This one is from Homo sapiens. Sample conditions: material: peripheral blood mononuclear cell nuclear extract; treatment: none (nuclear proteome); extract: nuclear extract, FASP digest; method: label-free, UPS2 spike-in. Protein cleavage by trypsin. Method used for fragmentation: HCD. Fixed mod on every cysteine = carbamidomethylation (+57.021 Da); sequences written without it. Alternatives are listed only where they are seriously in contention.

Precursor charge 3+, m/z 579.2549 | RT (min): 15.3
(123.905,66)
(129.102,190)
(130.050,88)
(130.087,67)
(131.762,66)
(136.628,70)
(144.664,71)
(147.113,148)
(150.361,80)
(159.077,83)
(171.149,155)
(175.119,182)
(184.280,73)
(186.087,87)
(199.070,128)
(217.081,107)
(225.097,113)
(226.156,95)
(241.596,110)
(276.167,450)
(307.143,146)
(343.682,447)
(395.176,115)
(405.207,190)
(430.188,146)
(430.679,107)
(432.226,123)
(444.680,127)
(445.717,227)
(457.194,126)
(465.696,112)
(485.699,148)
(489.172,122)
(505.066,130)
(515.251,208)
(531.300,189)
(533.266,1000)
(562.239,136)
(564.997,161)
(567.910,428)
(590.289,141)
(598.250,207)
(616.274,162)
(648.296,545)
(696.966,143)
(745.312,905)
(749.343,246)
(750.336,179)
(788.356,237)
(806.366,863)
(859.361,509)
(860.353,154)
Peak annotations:
- a2, 159.08
- y1, 175.12
- int(NA), 186.09
- int(ES-H2O), 199.07
- int(ES), 217.08
- y2, 276.17
- y7-NH3 2+, 395.18
- y3, 405.21
- b8 2+, 430.19
- b9-NH3 2+, 457.19
- b9 2+, 465.70
- b10-NH3 2+, 485.70
- y4-H2O, 515.25
- y4, 533.27
- b6-H2O, 598.25
- b6, 616.27
- y5, 648.30
- b7, 745.31
- y6, 749.34
- y7-H2O, 788.36
- y7, 806.37
- b8, 859.36
Shortlist: {"EGRGESENAGTN[Deamidated]QETR": 0.95}
Chemical formula: C65H106N24O32
Backbone bonds with an ion: 10 of 15
From protein: Serine/arginine-rich splicing factor 4 (SRSF4, Q08170)
Taxon: Homo sapiens
Precursor neutral mass: 1734.743 Da
Residues whose order the peaks leave open: E1-S6